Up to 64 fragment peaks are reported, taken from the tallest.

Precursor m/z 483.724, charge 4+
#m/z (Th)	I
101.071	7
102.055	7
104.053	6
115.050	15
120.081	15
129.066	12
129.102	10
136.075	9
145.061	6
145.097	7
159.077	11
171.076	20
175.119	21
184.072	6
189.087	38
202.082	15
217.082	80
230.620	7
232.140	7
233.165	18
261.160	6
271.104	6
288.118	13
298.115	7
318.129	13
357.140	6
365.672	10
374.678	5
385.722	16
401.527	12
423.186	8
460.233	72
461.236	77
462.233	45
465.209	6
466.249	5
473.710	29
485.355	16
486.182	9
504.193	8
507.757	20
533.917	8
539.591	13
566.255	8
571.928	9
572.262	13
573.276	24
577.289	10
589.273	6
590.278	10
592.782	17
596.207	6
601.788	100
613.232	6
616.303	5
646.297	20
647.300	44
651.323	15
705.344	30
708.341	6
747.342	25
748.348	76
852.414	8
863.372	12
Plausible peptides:
- GGSNGGSNVGMEDGERPRR	very strong, 99%
Mods: none
Monoisotopic mass: 1930.8664 Da
Matched intensity: 26%
Bonds covered: 10 of 18
Protein: Protein PRRC2A (PRRC2A, P48634)
Measured neutral mass: 1930.867 Da
Marked peaks: 175.119: y1; 385.722: y6 2+; 507.757: y8 2+; 573.276: y9 2+; 601.788: y10 2+; 401.527: y10 3+; 651.323: y11 2+; 708.341: y12 2+; 539.591: y15 3+; 115.050: b2; 202.082: b3; 592.782: y10-H2O 2+; 184.072: b3-H2O; 298.115: b4-H2O; 613.232: b8-H2O; 102.055: E immonium; 104.053: M immonium

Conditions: This sample is of Homo sapiens origin. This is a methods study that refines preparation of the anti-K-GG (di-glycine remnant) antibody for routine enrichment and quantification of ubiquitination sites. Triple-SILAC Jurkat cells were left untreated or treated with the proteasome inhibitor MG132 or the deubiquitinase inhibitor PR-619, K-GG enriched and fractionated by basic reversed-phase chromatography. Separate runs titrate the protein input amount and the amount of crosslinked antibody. Conditions of this sample: extract: K-GG peptide immunoprecipitation; treatment: none. The peptides result from digestion with trypsin. Dissociation method: HCD.